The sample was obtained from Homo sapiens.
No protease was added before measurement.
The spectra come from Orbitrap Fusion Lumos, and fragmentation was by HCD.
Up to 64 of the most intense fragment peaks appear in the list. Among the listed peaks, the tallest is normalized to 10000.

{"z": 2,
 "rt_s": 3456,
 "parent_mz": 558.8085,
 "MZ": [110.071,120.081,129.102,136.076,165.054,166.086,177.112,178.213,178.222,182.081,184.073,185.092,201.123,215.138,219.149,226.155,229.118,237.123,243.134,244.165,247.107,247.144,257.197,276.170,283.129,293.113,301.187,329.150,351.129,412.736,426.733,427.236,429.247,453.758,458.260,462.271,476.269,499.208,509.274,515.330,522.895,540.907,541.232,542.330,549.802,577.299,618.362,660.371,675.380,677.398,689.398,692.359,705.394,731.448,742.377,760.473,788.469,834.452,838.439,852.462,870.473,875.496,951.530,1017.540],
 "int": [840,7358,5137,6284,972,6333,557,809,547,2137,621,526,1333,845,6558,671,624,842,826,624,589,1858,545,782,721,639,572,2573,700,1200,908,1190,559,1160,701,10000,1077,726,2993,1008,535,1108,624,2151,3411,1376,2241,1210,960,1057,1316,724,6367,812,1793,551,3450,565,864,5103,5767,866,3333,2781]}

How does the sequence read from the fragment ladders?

The 2+ precursor ion, m/z 558.8085, has neutral mass 1115.602 Da.

For the y series, read from the C-terminus and start from water plus a proton (19.018):
y1 166.086: +147.068 = F
y2 329.150: +163.064 = Y
y? 742.377: +413.227 = residues left unassigned
y? 870.473: +128.096 = K
y? 1017.540: +147.067 = F
Gap between the last y ion and the whole peptide (MH+): 99.07 = V

From a start of one proton (1.007), the b ions read from the N-terminal end:
b2 247.144: +246.137 = a gap that may be F + V (this step gives no order)
b? 675.380: +428.236 = residues left unassigned
b? 788.469: +113.089 = L/I
b? 951.530: +163.061 = Y
What is left from the last b ion to MH+ less water: 147.07 = F

Across the two ladders, b 675.380 to the complement of y 742.377: 300.14 = a gap that may be H + Y, or N + W (this step gives no order)

Reading, N- to C-terminus: VFK<300.14>LYF (unresolved stretches are given as masses). L stands for leucine or isoleucine, which have the same mass.

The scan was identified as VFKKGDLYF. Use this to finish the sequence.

KGD weighs 300.143, for the gap of 300.14.
Peptide mass: 1115.602 Da (calculated).

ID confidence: 98%
Peak annotations: Imm-F (120.08) | Imm-Y (136.08) | y1+ (166.09) | internal DL-CO (201.12) | a2+ (219.15) | internal DL (229.12) | b2+ (247.14) | internal KK (257.20) | internal FK (276.17) | y2+ (329.15) | y7-H2O++ (426.73) | internal KKGD (429.25) | b8++ (476.27) | y8++ (509.27) | precursor-H2O++ (549.80) | b6+ (675.38) | y6+ (742.38) | a7+ (760.47) | b7+ (788.47) | y7-H2O+ (852.46) | y7+ (870.47) | b8+ (951.53) | y8+ (1017.54)